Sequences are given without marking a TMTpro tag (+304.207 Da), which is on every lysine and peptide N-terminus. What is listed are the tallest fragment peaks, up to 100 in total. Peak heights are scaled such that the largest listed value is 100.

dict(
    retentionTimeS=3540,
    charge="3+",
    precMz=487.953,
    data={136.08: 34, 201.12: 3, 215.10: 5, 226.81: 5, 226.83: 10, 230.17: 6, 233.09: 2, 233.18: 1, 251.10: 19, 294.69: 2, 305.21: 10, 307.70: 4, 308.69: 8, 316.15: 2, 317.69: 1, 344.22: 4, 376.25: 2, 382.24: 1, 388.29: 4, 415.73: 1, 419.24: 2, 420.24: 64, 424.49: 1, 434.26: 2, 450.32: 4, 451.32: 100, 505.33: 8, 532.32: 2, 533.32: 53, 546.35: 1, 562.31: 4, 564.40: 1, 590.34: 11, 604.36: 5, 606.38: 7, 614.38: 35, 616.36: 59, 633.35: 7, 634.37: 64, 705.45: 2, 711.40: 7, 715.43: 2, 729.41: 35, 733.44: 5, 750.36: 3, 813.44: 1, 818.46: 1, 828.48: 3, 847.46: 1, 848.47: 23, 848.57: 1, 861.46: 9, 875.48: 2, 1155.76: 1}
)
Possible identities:
1. DITVDYK | secure
Chemical formula: C54[13C]14H110N10[15N]4O20 | Calculated monoisotopic mass: 1460.8372 Da | Matched intensity: 81% | Backbone bonds with an ion: 6 of 6 | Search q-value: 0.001 | Residues whose order the peaks leave open: none
Assigned peaks: immonium Y = 136.08; internal-TV = 201.12; internal-VD = 215.10; intact tag = 305.21; y2++ = 307.70; internal-TVD = 316.15; b1+ = 420.24; y1+ = 451.32; a2+ = 505.33; b2+ = 533.32; a3+ = 606.38; y2+ = 614.38; b3-H2O+ = 616.36; b3+ = 634.37; a4+ = 705.45; y3-H2O+ = 711.40; b4-H2O+ = 715.43; y3+ = 729.41; b4+ = 733.44; y4+ = 828.48; b5+ = 848.47

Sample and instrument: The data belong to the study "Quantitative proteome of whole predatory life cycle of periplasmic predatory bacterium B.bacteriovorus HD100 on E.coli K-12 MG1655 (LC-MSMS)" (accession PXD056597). The sample was prepared from Bdellovibrio bacteriovorus HD100. Experimental condition: strain: HD100 and K-12 MG1655; material: cell pellet; genotype: wild type; medium: Ca/HEPES buffer. Cleaved with trypsin. Mass spectrometer used: Orbitrap Fusion Lumos.